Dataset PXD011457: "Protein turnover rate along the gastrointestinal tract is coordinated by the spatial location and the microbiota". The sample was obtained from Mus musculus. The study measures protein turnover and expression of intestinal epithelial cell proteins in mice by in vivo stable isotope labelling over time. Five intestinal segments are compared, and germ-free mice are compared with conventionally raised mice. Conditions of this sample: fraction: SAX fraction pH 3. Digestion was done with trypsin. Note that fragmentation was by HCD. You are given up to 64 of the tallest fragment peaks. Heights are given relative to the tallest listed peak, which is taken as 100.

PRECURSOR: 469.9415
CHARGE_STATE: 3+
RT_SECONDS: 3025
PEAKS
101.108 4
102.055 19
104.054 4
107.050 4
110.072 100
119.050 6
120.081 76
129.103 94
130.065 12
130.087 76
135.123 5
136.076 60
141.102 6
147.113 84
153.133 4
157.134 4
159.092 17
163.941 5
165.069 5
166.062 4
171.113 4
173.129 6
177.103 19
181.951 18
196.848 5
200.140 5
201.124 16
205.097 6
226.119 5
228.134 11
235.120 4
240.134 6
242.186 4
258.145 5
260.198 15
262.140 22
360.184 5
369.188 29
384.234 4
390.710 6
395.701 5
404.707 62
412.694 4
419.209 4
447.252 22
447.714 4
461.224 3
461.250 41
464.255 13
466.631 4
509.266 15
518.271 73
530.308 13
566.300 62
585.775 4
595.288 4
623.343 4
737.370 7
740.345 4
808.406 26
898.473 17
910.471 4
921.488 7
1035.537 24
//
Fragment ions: 110.072 (immonium H), 129.103 (y1-H2O), 147.113 (y1), 130.087 (y1-NH3), 518.271 (b9^2+), 566.300 (b10-NH3^2+), 404.707 (b7^2+), 461.250 (b8^2+), 369.188 (b6^2+), 808.406 (b7), 1035.537 (b9), 260.198 (y2), 509.266 (b9-H2O^2+), 228.134 (internal IN), 737.370 (b6), 921.488 (b8), 360.184 (b6-H2O^2+), 200.140 (internal IN-CO), 395.701 (b7-H2O^2+), 242.186 (y2-H2O), 101.108 (immonium K)
Best hit: HSRLQDAINILK
P(correct): 99%
Modified residues: none
Chemical formula: C61H106N20O18
Calculated mass: 1406.7994 Da
Precursor mass error: +2.3 ppm
Matched intensity: 62%
Taxon: Mus musculus
Order taken from the database: H1-D6